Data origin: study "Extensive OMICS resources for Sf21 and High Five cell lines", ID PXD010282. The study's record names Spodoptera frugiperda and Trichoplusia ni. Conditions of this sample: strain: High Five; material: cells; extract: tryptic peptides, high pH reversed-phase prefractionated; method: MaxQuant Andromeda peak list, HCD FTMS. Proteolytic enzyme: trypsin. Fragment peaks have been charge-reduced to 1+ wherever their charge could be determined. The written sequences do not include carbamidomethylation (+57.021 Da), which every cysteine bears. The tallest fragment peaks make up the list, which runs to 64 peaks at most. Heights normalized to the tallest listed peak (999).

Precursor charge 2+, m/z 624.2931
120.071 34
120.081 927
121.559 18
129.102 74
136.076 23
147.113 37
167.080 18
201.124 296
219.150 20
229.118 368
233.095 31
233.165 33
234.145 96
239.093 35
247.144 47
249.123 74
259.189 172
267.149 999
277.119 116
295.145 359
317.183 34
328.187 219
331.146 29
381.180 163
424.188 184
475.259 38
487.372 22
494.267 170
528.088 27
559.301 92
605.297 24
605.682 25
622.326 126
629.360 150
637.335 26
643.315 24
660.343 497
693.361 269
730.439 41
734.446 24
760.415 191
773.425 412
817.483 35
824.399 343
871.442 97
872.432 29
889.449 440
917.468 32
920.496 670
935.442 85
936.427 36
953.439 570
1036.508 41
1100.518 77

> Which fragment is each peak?
imm F	120.081
y1-H2O	129.102
y1	147.113
y2	234.145
internal FE-CO	249.123
a2	267.149
internal FE	277.119
b2	295.145
y3-CH4SO	317.183
internal MAQ	331.146
y3	381.180
b3	424.188
y4	494.267
y5-NH3	605.297
y5	622.326
y6-CH4SO	629.360
y6	693.361
y7	824.399
y8-CH4SO	889.449
y8-H2O	935.442
y8-NH3	936.427
y8	953.439
y9-CH4SO	1036.508
y9	1100.518

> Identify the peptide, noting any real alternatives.
FFEMAQLM[+15.9949]SK
Estimated probability: 0.99

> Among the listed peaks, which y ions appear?
y1, y2, y3, y4, y5, y6, y7, y8 and y9.

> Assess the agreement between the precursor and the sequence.
The m/z calculates to 624.2936, so the error is -0.8 ppm.

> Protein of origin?
omega-amidase (LOC113493809, A0A7E5VHE9, Trichoplusia ni), residues 191 to 200.